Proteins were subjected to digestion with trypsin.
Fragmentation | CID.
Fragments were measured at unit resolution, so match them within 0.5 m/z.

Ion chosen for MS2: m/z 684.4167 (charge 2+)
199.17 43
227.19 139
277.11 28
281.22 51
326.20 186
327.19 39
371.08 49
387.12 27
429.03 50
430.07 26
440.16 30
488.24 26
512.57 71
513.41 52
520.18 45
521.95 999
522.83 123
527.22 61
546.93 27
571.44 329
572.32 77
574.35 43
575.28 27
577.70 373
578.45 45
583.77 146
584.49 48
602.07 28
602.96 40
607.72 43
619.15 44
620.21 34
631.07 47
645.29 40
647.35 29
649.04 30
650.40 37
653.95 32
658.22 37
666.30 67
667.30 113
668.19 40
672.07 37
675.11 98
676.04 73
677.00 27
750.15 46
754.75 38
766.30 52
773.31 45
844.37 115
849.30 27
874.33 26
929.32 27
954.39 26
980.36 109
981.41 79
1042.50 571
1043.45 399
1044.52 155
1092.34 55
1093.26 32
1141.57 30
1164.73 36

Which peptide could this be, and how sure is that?
#1 LLVPATQAGSLIGK (secure)

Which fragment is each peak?
199.17 (a2), 227.19 (b2), 326.20 (b3), 521.95 (y11^2), 571.44 (y12^2), 574.35 (y6), 645.29 (y7), 675.11 (precursor-H2O^2), 773.31 (y8), 874.33 (y9), 1042.50 (y11), 1043.45 (y11+i), 1141.57 (y12), 1164.73 (b12)